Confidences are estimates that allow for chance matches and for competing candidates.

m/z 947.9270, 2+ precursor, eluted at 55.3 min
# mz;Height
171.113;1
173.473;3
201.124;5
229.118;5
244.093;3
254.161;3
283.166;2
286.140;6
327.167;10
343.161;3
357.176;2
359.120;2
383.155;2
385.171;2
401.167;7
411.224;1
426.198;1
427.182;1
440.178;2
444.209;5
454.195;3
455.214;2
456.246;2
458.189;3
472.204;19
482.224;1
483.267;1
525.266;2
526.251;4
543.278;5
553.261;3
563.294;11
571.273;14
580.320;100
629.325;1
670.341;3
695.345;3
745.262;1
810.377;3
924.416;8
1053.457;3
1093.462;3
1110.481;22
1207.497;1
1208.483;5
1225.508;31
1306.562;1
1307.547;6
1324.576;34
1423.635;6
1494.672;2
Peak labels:
327.167 → y3 +PPN
483.267 → y4 +R
580.320 → y5 +P
695.345 → y6 +D
810.377 → y7 +D
924.416 → y8 +N
1053.457 → y9 +E
1110.481 → y10 +G
1225.508 → y11 +D
1324.576 → y12 +V
1423.635 → y13 +V
1494.672 → y14 +A
229.118 → b2 +DL
286.140 → b3 +G
401.167 → b4 +D
472.204 → b5 +A
571.273 → b6 +V
670.341 → b7 +V
563.294 → y5-NH3
1093.462 → y10-NH3
1207.497 → y11-H2O
1208.483 → y11-NH3
1306.562 → y12-H2O
1307.547 → y12-NH3
383.155 → b4-H2O
454.195 → b5-H2O
553.261 → b6-H2O
201.124 → a2
444.209 → a5
543.278 → a6
171.113 → int. LG
244.093 → int. EN
254.161 → int. PR
343.161 → int. GDAV
357.176 → int. LGDA
359.120 → int. END
Sequence: DLGDAVVDGENDDPRPPN (high, 99%)
Chemical formula: C77H119N23O33; Calculated mass: 1893.8341 Da; Error: +2.8 ppm; Intensity explained: 92%; Backbone bonds with an ion: 14 of 17; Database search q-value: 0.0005; Organism: Homo sapiens; Neutral mass: 1893.839 Da; Residues the ladder does not order: D1-L2, P16-N18

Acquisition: Species: Homo sapiens. The sample: material: B lymphoblastoid cells (EBV-transformed), HLA-DQ8 immunopurified peptides; extract: anti-HLA-DQ immunoaffinity, acid elution. Protease treatment was omitted before the peptides were measured. Mass spectrometer: Orbitrap Fusion.